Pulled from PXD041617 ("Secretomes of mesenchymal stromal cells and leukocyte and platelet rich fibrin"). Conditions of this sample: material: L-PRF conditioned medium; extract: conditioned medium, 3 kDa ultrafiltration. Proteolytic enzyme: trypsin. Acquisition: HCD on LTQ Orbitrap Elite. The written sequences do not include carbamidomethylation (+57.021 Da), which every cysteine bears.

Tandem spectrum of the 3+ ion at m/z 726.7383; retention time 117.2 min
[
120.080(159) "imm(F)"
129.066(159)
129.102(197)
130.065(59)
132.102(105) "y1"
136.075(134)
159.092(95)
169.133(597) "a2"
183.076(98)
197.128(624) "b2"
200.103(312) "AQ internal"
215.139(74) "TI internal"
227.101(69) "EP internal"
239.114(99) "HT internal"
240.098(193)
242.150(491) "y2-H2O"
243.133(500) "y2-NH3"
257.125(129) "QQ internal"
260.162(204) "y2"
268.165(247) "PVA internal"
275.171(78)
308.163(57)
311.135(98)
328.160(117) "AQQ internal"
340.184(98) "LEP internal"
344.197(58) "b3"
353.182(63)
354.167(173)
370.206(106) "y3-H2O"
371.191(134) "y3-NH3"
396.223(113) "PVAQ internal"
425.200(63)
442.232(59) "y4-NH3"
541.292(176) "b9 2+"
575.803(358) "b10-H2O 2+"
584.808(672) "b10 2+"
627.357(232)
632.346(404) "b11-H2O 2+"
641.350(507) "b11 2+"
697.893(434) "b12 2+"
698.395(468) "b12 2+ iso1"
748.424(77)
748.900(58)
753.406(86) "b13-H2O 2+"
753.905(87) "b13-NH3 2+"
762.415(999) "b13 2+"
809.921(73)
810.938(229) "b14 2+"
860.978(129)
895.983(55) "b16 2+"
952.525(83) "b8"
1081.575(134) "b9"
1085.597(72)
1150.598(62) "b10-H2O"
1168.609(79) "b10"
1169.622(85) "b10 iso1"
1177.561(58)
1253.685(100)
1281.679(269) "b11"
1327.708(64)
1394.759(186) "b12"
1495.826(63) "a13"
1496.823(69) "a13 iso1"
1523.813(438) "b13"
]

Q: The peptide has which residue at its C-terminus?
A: Leucine or isoleucine, L/I.

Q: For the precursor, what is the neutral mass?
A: The expression (m/z − 1.00728) × 3 evaluates to 2177.193 Da.

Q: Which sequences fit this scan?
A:
1) PVFHTRTIESILEPVAQQI (prob. 0.99)

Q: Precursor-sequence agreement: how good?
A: The theoretical m/z is 726.7354, which gives an error of +4.0 ppm.

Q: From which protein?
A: Vinculin (VCL, P18206), residues 2 to 20.

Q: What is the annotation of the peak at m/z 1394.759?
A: For m/z 1394.759, the assignment is b12: the first 12 residues (PVFHTRTIESIL), charge 1+.

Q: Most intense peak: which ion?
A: The peak at m/z 762.415 comes from b13 2+, that is, the first 13 residues (PVFHTRTIESILE), charge 2+.